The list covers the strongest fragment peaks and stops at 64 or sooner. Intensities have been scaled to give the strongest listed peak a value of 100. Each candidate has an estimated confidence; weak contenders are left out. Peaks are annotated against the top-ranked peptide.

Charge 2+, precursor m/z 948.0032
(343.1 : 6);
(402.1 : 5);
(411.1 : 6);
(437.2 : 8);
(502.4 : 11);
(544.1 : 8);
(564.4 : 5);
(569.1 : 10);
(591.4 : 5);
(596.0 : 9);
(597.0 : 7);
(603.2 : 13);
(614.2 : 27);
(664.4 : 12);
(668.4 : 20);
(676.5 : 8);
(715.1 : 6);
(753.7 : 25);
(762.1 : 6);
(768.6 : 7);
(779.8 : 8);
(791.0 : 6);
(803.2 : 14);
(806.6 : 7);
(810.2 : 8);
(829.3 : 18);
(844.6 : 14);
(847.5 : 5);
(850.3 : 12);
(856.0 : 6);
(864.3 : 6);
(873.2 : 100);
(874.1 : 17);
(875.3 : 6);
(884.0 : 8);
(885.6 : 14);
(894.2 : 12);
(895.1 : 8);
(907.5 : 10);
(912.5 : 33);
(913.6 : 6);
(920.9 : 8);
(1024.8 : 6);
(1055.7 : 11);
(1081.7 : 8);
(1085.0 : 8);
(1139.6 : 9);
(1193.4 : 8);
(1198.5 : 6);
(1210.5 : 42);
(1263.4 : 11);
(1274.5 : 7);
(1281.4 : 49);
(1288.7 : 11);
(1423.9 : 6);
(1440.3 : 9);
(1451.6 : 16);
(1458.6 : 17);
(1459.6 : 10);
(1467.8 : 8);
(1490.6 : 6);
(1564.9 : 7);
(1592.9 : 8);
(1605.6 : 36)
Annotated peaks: y4 at 437.2, y7 +LFI at 810.2, y10 +TNN at 1139.6, y11 +A at 1210.5, y12 +A at 1281.4, y14 +AV at 1451.6, y15 +I at 1564.9, b6 at 614.2, b12 at 1198.5, b14 +FI at 1458.6, b15 +F at 1605.6, b6-H2O at 596.0, a9 at 829.3, b14+i at 1459.6
Putative IDs:
* ENSIAVAATNNLFIFSAL [high, 98%]
Modified residues: none
Theoretical neutral mass: 1893.9836 Da
Intensity explained: 31%
Cleavages seen: 9 of 17
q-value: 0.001
Taxon: Saccharomyces cerevisiae
Neutral mass: 1893.992 Da

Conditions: The material is from Saccharomyces cerevisiae. The study asks whether the yeast Hsp70 chaperone Ssa1 is differentially post-translationally modified after heat shock. Ssa1 from unstressed and heat-shocked (37 °C, 30 min) cells was analysed by LC-MS/MS. Interactomes of acetylation-mimic (4Q) and non-acetylatable (4R) Ssa1 mutants were compared by 18O-labelling quantitative proteomics. Digestion was done with trypsin. Expect fragment mass errors of up to 0.5 m/z.